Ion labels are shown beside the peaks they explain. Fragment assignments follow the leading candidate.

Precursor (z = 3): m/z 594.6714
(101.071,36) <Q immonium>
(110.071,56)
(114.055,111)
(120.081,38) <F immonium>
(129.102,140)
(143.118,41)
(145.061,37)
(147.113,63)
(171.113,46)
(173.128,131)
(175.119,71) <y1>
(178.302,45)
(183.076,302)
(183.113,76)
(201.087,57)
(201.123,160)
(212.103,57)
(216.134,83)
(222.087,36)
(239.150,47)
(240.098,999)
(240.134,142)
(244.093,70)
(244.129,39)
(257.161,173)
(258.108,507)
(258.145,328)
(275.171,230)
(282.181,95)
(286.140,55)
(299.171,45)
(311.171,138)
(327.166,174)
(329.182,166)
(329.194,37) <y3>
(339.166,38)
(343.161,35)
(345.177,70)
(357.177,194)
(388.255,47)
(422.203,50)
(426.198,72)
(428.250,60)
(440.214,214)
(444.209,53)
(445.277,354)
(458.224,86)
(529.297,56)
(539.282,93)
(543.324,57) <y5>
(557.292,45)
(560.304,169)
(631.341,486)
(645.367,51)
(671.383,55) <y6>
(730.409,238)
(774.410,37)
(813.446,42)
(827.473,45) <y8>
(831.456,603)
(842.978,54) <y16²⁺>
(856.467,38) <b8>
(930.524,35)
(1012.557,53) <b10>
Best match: PSFTRPAVVGVQTLPGR, 0.80; or none of these, 0.20

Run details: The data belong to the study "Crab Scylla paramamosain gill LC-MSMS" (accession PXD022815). Sample source (organism): Scylla paramamosain. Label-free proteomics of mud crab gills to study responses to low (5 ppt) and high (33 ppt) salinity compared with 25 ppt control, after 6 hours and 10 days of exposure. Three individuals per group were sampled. Enzyme used for proteolysis: trypsin. Note that the data were acquired on Orbitrap Fusion Lumos with HCD fragmentation.